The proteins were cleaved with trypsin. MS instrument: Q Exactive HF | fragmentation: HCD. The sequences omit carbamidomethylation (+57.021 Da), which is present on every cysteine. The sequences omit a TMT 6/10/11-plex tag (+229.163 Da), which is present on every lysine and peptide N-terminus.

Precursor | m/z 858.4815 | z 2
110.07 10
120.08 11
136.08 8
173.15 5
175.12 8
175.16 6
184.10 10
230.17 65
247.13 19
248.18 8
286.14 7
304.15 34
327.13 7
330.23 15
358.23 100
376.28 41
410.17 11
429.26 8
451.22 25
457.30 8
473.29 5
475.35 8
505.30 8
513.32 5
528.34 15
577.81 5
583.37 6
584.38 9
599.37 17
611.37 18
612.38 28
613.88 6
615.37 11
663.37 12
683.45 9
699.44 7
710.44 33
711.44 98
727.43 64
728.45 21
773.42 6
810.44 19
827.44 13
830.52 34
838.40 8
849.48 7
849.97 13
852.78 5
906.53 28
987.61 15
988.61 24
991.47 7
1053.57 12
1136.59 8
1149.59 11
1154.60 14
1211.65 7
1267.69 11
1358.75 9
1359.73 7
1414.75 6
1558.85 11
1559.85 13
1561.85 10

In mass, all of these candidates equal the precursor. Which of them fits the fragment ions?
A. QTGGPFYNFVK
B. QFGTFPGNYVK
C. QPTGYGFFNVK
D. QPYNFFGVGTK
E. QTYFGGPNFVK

QFGTFPGNYVK, option B.

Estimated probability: 0.99
Identified fragments: 358.23 (b_1) | 230.17 (tag ion) | 376.28 (y_1) | 906.53 (y_6) | 810.44 (b_5) | 330.23 (a_1) | 849.97 (precursor-NH3²⁺) | 663.37 (b_4) | 120.08 (imm. F) | 1358.75 (y_10) | 475.35 (y_2) | 136.08 (imm. Y) | 505.30 (b_2) | 1211.65 (y_9) | 849.48 (precursor-H2O²⁺)